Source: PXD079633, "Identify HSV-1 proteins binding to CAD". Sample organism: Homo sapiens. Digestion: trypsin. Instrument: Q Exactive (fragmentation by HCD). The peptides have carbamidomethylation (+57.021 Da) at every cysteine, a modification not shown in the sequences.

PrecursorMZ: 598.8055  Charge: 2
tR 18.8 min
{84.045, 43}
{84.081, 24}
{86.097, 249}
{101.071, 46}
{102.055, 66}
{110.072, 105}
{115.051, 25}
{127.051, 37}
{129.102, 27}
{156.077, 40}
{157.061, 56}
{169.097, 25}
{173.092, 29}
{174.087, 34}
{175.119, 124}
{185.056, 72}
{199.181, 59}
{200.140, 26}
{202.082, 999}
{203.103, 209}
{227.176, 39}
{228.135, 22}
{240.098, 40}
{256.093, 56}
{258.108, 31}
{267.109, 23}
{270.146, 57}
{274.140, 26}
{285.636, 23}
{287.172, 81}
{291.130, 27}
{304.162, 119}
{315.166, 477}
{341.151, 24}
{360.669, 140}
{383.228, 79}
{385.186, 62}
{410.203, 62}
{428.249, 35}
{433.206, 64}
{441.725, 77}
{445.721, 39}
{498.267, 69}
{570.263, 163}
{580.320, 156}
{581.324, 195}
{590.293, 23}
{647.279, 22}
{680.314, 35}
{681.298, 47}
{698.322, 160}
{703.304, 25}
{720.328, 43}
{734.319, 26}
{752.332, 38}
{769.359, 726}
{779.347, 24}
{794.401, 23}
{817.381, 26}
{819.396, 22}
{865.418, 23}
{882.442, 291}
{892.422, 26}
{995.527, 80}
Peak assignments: {"imm. E-H2O": 84.045, "imm. L/I": 86.097, "imm. Q": 101.071, "imm. E": 102.055, "imm. H": 110.072, "a(2)": 174.087, "y(1)": 175.119, "b(2)-NH3": 185.056, "LI-CO internal": 199.181, "NL-CO internal": 200.140, "b(2)": 202.082, "LI internal": 227.176, "NL internal": 228.135, "HE internal": 267.109, "a(3)": 287.172, "y(2)": 304.162, "b(3)": 315.166, "y(5)-NH3^2": 341.151, "y(6)^2": 385.186, "b(4)": 428.249, "y(3)": 433.206, "y(7)^2": 441.725, "y(8)^2": 498.267, "y(4)": 570.263, "p-NH3^2": 590.293, "y(5)-H2O": 680.314, "y(5)-NH3": 681.298, "y(5)": 698.322, "y(6)-NH3": 752.332, "y(6)": 769.359, "y(7)-NH3": 865.418, "y(7)": 882.442, "y(8)": 995.527}
Potential peptides:
- SNLIAQHEER, 99%
Monoisotopic mass: 1195.5945 Da
Precursor mass error: +1.6 ppm
Matched intensity: 73%
Measured neutral mass: 1195.596 Da
Residues whose order the peaks leave open: S1-N2